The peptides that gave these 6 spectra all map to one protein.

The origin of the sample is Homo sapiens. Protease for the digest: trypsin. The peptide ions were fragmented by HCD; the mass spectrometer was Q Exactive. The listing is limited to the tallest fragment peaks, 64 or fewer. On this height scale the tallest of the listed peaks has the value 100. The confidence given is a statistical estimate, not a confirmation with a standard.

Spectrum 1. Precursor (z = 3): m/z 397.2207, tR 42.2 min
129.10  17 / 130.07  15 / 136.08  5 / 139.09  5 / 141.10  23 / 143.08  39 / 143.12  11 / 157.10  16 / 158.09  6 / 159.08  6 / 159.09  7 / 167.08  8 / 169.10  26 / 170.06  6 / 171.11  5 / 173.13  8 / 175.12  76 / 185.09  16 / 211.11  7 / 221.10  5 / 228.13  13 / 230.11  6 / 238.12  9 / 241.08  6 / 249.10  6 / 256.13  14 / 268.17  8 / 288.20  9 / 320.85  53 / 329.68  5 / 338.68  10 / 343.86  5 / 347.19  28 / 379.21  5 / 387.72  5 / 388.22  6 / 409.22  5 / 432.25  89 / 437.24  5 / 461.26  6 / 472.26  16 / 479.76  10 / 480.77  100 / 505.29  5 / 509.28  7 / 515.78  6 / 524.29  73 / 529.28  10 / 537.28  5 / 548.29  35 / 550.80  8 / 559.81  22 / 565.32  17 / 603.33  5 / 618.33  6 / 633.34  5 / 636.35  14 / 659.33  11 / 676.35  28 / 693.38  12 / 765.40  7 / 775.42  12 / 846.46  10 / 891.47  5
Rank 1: AASPAVQSFRR 99%
Peak annotations:
175.12  y1
565.32  y4
693.38  y5
347.19  y5^2
432.25  y7^2
480.77  y8^2
320.85  y8^3
524.29  y9^2
559.81  y10^2
143.08  b2
230.11  b3
158.09  y1-NH3
461.26  y3-NH3
548.29  y4-NH3
676.35  y5-NH3
338.68  y5-NH3^2
775.42  y6-NH3
387.72  y6-H2O^2
846.46  y7-NH3
472.26  y8-NH3^2
515.78  y9-NH3^2
550.80  y10-H2O^2
141.10  internal PA-CO
143.12  internal AV-CO
157.10  internal SP-CO
159.08  internal AS
167.08  internal SP-H2O
169.10  internal PA
171.11  internal AV
185.09  internal SP
228.13  internal VQ
238.12  internal ASP-H2O
256.13  internal ASP
268.17  internal PAV

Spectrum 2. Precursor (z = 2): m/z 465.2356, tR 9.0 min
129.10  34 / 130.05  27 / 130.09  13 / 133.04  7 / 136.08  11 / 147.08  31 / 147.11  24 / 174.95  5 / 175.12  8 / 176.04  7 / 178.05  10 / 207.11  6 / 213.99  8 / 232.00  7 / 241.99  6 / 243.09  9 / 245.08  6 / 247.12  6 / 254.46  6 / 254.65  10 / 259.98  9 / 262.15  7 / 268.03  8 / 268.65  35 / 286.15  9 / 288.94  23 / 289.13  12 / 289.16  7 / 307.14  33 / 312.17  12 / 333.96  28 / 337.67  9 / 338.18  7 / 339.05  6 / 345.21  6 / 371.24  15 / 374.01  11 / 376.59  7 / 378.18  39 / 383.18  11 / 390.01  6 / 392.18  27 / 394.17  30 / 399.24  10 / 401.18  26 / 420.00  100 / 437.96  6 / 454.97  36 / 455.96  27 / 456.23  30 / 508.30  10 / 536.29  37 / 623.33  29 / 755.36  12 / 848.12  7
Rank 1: REIHSC(cam)K 95%
Peak annotations:
147.11  y1
307.14  y2
394.17  y3
286.15  b2
399.24  b3
536.29  b4
268.65  b4^2
623.33  b5
312.17  b5^2
392.18  b6^2
129.10  y1-H2O
130.09  y1-NH3
289.13  y2-H2O
755.36  y6-H2O
383.18  b6-H2O^2
371.24  a3
508.30  a4
456.23  precursor-H2O^2
133.04  imm. C(cam)

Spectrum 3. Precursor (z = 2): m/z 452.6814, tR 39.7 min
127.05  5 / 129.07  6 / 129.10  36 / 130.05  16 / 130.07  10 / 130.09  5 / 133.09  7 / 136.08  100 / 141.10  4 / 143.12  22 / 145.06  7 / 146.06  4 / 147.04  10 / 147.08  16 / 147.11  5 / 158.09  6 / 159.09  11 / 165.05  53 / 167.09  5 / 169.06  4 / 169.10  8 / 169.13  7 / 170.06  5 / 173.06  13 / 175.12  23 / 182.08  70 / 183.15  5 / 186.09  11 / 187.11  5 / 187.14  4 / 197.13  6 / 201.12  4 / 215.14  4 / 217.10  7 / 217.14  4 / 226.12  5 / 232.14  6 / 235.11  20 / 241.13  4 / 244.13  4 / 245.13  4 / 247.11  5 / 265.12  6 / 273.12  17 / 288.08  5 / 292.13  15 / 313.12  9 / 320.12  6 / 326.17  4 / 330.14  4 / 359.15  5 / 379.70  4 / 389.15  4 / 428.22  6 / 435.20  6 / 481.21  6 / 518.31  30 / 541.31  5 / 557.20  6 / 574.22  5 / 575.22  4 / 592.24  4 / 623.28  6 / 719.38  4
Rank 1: GDFSGQMY 90%
Peak annotations:
182.08  y1
313.12  y2
173.06  b2
320.12  b3
592.24  b6
389.15  b4-H2O
574.22  b6-H2O
145.06  a2
292.13  a3
273.12  internal SGQ
136.08  imm. Y

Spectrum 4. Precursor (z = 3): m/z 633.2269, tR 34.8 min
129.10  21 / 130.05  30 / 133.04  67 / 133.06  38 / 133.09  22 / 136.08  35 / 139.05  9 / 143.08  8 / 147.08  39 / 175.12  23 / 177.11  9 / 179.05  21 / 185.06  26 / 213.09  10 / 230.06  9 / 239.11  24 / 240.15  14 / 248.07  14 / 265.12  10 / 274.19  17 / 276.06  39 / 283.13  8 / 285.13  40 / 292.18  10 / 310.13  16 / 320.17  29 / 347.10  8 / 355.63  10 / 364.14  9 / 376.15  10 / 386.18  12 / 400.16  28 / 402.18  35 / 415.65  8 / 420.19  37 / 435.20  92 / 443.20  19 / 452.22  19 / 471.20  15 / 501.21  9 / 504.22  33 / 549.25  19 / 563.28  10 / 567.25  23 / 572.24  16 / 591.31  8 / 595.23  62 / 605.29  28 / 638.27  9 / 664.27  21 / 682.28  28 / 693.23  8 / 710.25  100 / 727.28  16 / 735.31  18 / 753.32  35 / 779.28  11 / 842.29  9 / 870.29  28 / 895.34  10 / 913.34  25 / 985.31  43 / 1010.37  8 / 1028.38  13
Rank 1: RYDC(cam)DC(cam)DC(cam)ADFHTY 99%
Peak annotations:
283.13  y2
420.19  y3
567.25  y4
682.28  y5
753.32  y6
913.34  y7
1028.38  y8
320.17  b2
435.20  b3
595.23  b4
710.25  b5
355.63  b5^2
870.29  b6
985.31  b7
265.12  y2-H2O
402.18  y3-H2O
549.25  y4-H2O
664.27  y5-H2O
735.31  y6-H2O
895.34  y7-H2O
1010.37  y8-H2O
693.23  b5-NH3
292.18  a2
842.29  a6
239.11  internal HT
248.07  internal DC(cam)-CO
276.06  internal DC(cam)
285.13  internal FH
347.10  internal DC(cam)A
386.18  internal FHT
400.16  internal DFH
471.20  internal ADFH
501.21  internal DFHT
133.04  imm. C(cam)
136.08  imm. Y

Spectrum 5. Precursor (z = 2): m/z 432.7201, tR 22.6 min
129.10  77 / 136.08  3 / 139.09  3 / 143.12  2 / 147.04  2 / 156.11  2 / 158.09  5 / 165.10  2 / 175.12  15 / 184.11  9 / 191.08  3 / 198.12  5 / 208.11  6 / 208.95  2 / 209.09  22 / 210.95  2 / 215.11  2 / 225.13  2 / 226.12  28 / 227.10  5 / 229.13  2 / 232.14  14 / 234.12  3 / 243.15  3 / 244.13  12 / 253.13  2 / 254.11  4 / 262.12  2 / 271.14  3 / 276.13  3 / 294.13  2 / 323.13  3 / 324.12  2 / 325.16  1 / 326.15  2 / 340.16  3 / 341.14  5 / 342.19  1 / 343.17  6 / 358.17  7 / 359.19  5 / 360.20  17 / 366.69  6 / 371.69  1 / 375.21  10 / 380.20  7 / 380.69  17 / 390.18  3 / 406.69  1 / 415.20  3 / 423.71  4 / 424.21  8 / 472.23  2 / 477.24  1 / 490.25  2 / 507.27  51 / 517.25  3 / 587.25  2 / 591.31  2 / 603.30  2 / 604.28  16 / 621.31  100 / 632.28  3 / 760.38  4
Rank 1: DKNFQGR 99%
Peak annotations:
175.12  y1
232.14  y2
360.20  y3
507.27  y4
621.31  y5
375.21  y6^2
244.13  b2
358.17  b3
158.09  y1-NH3
215.11  y2-NH3
342.19  y3-H2O
343.17  y3-NH3
490.25  y4-NH3
604.28  y5-NH3
366.69  y6-NH3^2
226.12  b2-H2O
227.10  b2-NH3
340.16  b3-H2O
341.14  b3-NH3
423.71  precursor-H2O^2
424.21  precursor-NH3^2
234.12  internal NF-CO
243.15  internal KN
262.12  internal NF
276.13  internal FQ
390.18  internal NFQ

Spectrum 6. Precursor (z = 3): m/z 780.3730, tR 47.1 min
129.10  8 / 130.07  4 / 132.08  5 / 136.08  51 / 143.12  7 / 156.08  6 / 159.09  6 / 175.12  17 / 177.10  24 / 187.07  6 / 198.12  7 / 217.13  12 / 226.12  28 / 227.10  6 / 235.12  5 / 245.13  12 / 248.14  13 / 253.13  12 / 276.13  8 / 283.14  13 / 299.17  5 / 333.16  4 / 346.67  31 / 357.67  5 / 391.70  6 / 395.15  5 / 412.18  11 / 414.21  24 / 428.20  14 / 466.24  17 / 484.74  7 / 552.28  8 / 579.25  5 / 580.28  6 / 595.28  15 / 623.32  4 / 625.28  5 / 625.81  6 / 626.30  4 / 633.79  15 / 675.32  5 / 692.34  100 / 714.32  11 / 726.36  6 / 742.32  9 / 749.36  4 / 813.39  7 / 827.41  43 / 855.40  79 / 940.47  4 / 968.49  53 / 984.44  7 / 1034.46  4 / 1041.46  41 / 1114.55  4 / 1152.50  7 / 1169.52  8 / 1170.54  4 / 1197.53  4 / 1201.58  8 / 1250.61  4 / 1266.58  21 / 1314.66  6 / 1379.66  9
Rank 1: NFAGYMYILPQGEYPEYQR 90%
Peak annotations:
175.12  y1
466.24  y3
595.28  y4
692.34  y5
346.67  y5^2
855.40  y6
428.20  y6^2
984.44  y7
1041.46  y8
1169.52  y9
1266.58  y10
633.79  y10^2
1379.66  y11
333.16  b3
675.32  y5-NH3
1152.50  y9-NH3
625.28  y10-NH3^2
187.07  internal GE
198.12  internal PQ-CO
226.12  internal PQ
227.10  internal PE
276.13  internal FAG
283.14  internal PQG
412.18  internal PQGE
136.08  imm. Y

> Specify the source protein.
Gamma-crystallin S (CRYGS, P22914).

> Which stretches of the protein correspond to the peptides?
DKNFQGR (13-19), RYDCDCDCADFHTY (20-33), NFAGYMYILPQGEYPEYQR (54-72), GDFSGQMY (102-109), REIHSCK (125-131), AASPAVQSFRR (165-175).

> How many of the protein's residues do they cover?
37% coverage, from 66 of 178 residues.